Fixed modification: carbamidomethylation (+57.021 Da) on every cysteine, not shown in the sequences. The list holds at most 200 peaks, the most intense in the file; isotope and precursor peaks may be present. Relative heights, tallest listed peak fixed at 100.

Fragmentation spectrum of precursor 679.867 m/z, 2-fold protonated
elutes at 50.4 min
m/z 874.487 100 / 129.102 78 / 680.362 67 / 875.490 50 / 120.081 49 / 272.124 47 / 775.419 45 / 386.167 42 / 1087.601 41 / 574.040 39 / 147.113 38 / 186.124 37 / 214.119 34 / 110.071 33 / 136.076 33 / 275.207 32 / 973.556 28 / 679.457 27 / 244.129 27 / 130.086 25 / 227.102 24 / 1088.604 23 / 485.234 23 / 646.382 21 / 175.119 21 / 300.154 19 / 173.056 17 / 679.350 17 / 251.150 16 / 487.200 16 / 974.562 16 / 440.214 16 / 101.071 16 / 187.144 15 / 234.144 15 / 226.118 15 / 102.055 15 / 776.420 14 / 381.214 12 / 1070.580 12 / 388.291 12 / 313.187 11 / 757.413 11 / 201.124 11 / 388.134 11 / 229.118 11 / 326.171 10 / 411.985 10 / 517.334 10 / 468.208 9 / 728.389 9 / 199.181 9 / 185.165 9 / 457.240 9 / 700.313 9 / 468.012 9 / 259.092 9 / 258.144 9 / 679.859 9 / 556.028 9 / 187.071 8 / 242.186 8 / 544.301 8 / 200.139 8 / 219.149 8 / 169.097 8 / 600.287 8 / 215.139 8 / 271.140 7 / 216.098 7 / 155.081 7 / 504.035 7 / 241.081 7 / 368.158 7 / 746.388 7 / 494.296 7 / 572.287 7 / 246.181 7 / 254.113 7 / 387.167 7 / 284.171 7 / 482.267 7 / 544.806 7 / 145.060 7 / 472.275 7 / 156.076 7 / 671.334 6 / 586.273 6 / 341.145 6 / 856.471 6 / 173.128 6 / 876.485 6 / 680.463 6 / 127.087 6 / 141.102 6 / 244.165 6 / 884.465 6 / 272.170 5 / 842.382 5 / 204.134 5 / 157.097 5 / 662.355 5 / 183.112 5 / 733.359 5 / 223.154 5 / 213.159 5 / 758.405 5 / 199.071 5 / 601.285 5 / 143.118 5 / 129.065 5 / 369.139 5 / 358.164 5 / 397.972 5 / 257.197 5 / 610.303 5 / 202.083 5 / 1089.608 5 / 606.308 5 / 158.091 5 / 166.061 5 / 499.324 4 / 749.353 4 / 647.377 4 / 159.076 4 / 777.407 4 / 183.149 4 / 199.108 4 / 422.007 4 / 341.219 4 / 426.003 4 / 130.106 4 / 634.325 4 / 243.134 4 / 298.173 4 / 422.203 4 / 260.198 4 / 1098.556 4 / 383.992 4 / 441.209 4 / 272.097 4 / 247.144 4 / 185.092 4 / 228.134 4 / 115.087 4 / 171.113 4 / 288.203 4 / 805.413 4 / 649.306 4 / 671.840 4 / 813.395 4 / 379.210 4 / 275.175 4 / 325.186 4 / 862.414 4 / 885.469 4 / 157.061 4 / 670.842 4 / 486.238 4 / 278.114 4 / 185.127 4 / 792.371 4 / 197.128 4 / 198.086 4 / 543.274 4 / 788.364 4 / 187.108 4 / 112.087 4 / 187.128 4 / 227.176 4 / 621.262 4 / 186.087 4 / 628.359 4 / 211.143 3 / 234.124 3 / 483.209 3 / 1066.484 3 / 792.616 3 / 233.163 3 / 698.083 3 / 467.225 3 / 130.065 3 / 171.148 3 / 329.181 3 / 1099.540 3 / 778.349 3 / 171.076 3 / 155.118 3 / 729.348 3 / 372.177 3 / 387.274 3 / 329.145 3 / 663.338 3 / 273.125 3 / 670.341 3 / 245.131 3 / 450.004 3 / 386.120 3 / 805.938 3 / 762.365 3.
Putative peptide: DGVNVVEEEIKK (0.90)
Calculated mass: 1357.7089 Da
Share of listed intensity explained: 43%
Backbone bonds with an ion: 10 of 11
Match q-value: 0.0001
Protein match: BMP-2-inducible protein kinase (BMP2K, Q9NSY1)
Location: 212-223
Taxon: Homo sapiens
Measured neutral mass: 1357.719 Da
Stretches of unproven order: D1-G2
Annotation:
| m/z | ion |
|---|---|
| 102.055 | E immonium |
| 129.102 | y1-H2O |
| 130.086 | y1-NH3 |
| 130.106 | y1-H2O 13C |
| 145.060 | a2 |
| 147.113 | y1 |
| 173.056 | b2 |
| 244.129 | a3 |
| 245.131 | a3 13C |
| 254.113 | b3-H2O |
| 257.197 | y2-H2O |
| 271.140 | int(GVN) |
| 272.124 | b3 |
| 273.125 | b3 13C |
| 275.207 | y2 |
| 313.187 | int(VNV) |
| 368.158 | b4-H2O |
| 369.139 | b4-NH3 |
| 372.177 | int(EEI) |
| 379.210 | y6-H2O^2 |
| 386.167 | b4 |
| 387.167 | b4 13C |
| 388.134 | int(EEE) |
| 388.291 | y3 |
| 457.240 | a5 |
| 467.225 | b5-H2O |
| 468.208 | b5-NH3 |
| 485.234 | b5 |
| 486.238 | b5 13C |
| 487.200 | int(VEEE) |
| 499.324 | y4-H2O |
| 517.334 | y4 |
| 544.301 | y9^2 |
| 544.806 | y9^2 13C |
| 628.359 | y5-H2O |
| 646.382 | y5 |
| 679.859 | prec^2 |
| 757.413 | y6-H2O |
| 775.419 | y6 |
| 776.420 | y6 13C |
| 842.382 | b8 |
| 856.471 | y7-H2O |
| 874.487 | y7 |
| 875.490 | y7 13C |
| 973.556 | y8 |
| 974.562 | y8 13C |
| 1070.580 | y9-NH3 |
| 1087.601 | y9 |
| 1088.604 | y9 13C |
| 1089.608 | y9 13C2 |

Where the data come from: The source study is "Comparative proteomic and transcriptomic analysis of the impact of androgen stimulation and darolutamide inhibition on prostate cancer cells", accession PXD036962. Organism: Homo sapiens. Androgen-sensitive VCaP prostate cancer cells were stimulated with the synthetic androgen R1881 and treated with the AR antagonist darolutamide, and profiled by label-free proteomics at two time points. The study compares protein responses with transcript responses to androgen stimulation and AR inhibition. Peptides were produced with trypsin as the protease. Acquired on Q Exactive Plus with HCD.